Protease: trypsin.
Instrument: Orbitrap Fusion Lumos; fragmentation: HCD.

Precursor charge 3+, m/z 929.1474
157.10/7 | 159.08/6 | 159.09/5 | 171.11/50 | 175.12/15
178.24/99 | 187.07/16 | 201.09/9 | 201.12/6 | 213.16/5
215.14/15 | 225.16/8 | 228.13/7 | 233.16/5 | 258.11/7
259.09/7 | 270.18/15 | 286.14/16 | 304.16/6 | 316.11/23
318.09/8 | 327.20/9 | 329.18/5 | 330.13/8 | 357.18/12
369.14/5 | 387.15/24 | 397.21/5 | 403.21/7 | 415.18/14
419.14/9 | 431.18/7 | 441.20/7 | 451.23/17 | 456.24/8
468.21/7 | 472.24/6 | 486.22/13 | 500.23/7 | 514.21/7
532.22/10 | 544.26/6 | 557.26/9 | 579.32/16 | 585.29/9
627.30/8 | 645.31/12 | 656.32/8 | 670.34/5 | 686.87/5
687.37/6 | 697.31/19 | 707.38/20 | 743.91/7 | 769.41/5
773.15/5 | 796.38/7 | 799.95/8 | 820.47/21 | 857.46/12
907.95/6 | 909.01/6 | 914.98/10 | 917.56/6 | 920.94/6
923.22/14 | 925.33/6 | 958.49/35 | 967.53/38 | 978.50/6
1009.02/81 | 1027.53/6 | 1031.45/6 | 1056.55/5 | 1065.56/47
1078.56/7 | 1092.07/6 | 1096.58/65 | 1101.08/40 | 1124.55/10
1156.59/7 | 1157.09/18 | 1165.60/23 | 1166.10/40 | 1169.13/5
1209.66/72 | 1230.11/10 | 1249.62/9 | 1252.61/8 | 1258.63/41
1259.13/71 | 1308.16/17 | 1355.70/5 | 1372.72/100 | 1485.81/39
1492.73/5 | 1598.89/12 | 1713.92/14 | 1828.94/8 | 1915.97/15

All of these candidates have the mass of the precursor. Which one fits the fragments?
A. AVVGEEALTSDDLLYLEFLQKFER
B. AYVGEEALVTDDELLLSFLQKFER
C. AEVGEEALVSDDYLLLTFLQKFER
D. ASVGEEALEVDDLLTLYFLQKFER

A

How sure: secure, 99%
Assignments: 1372.72 is y10, 1009.02 is y16++, 1209.66 is y9, 1259.13 is y21++ M+1, 1096.58 is y8, 171.11 is b2, 1065.56 is y17++, 1258.63 is y21++, 1166.10 is y19++ M+1, 1101.08 is y18++, 1485.81 is y11, 967.53 is y7, 958.49 is y15++, 387.15 is internal GEEA, 316.11 is internal GEE, 1165.60 is y19++, 820.47 is y6, 707.38 is y5, 1157.09 is y19-NH3++, 451.23 is y3, 1308.16 is y22++, 579.32 is y4, 286.14 is internal VGE, 187.07 is internal GE, 215.14 is internal LT, 175.12 is y1, 270.18 is b3, 1915.97 is y15, 1713.92 is y13, 415.18 is internal VGEE, 1598.89 is y12, 857.46 is y13++, 914.98 is y14++, 1230.11 is y20++, 1249.62 is y21-H2O++, 419.14 is internal TSDD, 201.09 is internal EA, 585.29 is b6, 327.20 is b4, 799.95 is y12++, 456.24 is b5, 330.13 is internal EEA, 1828.94 is y14, 656.32 is b7, 318.09 is internal SDD, 1078.56 is y8-H2O, 259.09 is internal EE, 431.18 is internal SDDL, 1156.59 is y19-H2O++, 157.10 is internal VG, 1092.07 is y18-H2O++, 304.16 is y2, 159.08 is internal GE-CO, 687.37 is y10++ M+1, 1056.55 is y17-H2O++, 1355.70 is y10-NH3, 686.87 is y10++, 769.41 is b8